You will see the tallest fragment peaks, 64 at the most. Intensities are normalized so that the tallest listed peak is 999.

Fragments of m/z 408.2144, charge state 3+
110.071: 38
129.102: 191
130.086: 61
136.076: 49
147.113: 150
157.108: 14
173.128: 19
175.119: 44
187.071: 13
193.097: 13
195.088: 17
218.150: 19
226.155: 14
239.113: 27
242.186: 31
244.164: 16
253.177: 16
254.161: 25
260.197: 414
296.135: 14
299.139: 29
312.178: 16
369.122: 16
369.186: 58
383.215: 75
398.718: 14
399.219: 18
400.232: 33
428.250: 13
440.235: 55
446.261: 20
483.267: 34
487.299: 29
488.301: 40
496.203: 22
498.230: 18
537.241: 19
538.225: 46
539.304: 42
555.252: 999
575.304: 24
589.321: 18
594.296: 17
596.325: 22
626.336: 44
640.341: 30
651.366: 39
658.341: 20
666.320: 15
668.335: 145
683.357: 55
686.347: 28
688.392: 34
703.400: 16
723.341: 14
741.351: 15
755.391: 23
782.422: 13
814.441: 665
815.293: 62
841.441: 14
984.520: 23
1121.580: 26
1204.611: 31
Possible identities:
* [Carbamidomethyl]-THTTVSGVAHR | 15%
* TH[Carbamidomethyl]TTVSGVAHR | 10%
* something else | 75%
Localization is not certain.
Neutral mass: 1221.621 Da
Ions assigned for the leading candidate:
* 175.119 = y1
* 312.178 = y2
* 383.215 = y3
* 539.304 = y5
* 626.336 = y6
* 296.135 = b2
* 498.230 = b4
* 741.351 = b7
* 157.108 = y1-18
* 666.320 = b6-18
* 723.341 = b7-18
* 369.186 = a3
* 110.071 = immonium H

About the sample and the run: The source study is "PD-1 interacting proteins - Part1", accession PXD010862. Origin (species): Mus musculus. Cleavage enzyme: trypsin. Mass spectrometer used: Orbitrap Fusion Lumos. Note that fragments of known charge are reported as if singly charged.